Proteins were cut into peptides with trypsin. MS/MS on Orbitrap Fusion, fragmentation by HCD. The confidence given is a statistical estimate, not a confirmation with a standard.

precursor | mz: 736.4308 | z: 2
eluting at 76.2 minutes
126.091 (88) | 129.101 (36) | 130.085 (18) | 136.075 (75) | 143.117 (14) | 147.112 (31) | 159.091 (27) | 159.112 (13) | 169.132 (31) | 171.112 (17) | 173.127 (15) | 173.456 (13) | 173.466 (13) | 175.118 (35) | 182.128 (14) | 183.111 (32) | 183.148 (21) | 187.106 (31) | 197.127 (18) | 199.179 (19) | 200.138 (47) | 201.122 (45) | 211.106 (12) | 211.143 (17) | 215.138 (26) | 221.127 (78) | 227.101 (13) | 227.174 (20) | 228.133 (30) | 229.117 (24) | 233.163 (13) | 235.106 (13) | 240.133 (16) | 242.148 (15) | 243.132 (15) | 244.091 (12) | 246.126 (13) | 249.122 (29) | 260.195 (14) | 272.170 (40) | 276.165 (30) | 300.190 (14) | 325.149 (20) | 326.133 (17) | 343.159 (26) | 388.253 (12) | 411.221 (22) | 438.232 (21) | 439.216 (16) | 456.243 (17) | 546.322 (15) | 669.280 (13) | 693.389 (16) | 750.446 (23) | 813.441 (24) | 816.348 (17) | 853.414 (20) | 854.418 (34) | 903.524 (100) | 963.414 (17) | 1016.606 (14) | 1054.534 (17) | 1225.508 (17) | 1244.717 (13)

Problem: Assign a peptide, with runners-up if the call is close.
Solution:
1. QVDLLPLFSAGALK | 99%

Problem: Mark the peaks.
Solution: [(147.112, "y1 +K"), (260.195, "y2 +L"), (388.253, "y4 +GA"), (546.322, "y6 +SA"), (693.389, "y7 +F"), (903.524, "y9 +PL"), (1016.606, "y10 +L"), (1244.717, "y12 +DL"), (228.133, "b2 +QV"), (343.159, "b3 +D"), (456.243, "b4 +L"), (129.101, "y1-H2O"), (130.085, "y1-NH3"), (211.106, "b2-NH3"), (325.149, "b3-H2O"), (326.133, "b3-NH3"), (438.232, "b4-H2O"), (439.216, "b4-NH3"), (200.138, "a2"), (242.148, "internal GAL")]

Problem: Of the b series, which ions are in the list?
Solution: b2, b3 and b4.

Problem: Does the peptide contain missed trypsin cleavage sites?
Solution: None were missed.